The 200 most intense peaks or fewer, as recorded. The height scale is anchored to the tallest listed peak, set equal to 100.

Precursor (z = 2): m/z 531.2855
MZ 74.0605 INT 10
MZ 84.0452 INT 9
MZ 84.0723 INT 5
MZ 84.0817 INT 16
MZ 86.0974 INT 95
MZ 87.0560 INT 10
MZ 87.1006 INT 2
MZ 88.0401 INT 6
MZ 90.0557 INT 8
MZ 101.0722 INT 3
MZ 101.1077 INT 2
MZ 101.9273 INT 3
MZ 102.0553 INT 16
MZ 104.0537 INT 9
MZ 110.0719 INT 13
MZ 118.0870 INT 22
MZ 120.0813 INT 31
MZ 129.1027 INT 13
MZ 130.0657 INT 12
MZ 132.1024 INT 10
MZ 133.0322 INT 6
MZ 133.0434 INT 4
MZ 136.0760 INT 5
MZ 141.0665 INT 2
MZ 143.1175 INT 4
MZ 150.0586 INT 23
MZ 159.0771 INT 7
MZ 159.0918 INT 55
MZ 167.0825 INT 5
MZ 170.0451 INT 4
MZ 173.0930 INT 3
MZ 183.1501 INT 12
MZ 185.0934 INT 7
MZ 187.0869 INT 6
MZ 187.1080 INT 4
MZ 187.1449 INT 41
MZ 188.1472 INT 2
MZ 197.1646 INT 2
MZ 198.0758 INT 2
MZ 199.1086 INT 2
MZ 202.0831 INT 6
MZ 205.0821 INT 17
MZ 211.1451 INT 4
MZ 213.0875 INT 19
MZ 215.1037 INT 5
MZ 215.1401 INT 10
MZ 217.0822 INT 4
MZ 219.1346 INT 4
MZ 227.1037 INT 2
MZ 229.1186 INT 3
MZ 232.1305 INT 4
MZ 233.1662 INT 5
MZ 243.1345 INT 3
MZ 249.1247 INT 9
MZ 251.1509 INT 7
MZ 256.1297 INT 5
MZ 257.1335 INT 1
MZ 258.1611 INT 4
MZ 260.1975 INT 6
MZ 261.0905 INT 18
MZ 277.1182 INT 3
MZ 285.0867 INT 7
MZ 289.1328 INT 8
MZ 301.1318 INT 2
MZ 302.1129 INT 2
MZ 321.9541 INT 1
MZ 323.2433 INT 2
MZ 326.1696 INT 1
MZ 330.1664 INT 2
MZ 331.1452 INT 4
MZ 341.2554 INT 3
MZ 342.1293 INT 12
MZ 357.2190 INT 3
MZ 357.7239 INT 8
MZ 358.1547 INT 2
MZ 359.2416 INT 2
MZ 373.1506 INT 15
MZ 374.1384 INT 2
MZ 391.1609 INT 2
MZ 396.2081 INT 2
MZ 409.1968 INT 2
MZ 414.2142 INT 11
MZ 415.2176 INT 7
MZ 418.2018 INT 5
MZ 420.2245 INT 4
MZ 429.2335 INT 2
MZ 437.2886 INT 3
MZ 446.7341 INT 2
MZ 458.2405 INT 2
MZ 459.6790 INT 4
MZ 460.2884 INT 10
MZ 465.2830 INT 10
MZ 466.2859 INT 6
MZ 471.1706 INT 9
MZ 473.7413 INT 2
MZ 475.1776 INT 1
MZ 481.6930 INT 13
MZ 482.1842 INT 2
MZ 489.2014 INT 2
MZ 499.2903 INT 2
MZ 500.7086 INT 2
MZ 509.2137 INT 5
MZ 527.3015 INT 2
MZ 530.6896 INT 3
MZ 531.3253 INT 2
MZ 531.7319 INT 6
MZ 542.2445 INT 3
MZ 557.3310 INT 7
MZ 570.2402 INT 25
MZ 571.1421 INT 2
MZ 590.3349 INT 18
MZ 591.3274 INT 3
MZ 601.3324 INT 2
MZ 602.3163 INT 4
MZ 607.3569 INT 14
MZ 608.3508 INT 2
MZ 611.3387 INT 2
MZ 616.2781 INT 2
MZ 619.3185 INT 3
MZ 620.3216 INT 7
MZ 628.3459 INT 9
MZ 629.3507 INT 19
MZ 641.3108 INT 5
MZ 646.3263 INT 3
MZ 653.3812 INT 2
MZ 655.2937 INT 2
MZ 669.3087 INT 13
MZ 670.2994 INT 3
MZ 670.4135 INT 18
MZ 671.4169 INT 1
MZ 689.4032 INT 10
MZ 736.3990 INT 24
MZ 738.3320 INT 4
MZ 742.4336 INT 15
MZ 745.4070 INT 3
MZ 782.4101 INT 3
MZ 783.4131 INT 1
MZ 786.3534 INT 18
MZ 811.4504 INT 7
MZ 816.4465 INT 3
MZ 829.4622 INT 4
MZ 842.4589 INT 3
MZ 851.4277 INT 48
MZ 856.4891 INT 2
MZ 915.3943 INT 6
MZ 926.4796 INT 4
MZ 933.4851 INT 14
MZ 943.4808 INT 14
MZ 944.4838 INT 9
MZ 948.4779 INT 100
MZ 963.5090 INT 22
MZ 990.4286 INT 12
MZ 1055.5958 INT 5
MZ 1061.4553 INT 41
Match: LPDEFTARL (confidence 99%)
Molecular formula: C48H76N12O15; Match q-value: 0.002; Source protein: Endoplasmic reticulum junction formation protein lunapark (LNPK, Q9C0E8); Protein positions: 66-74; Measured neutral mass: 1060.556 Da; Order taken from the database: A7-R8
Matched peaks: 132.1024 -> y1 | 359.2416 -> y3 | 460.2884 -> y4 | 607.3569 -> y5 | 736.3990 -> y6 | 851.4277 -> y7 | 948.4779 -> y8 | 211.1451 -> b2 | 326.1696 -> b3 | 590.3349 -> y5-NH3 | 183.1501 -> a2 | 342.1293 -> PDE internal | 489.2014 -> PDEF internal | 74.0605 -> Imm-T | 84.0452 -> Imm-E-H2O | 86.0974 -> Imm-L/I | 88.0401 -> Imm-D | 102.0553 -> Imm-E | 120.0813 -> Imm-F | 87.1006 -> Imm-L/I 13C

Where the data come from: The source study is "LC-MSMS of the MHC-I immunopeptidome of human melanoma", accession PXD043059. The sample was prepared from Homo sapiens. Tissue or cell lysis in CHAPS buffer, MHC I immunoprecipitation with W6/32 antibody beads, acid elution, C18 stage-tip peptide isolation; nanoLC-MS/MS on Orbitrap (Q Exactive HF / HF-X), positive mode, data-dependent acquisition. Note that the peptides were measured with no protease digestion.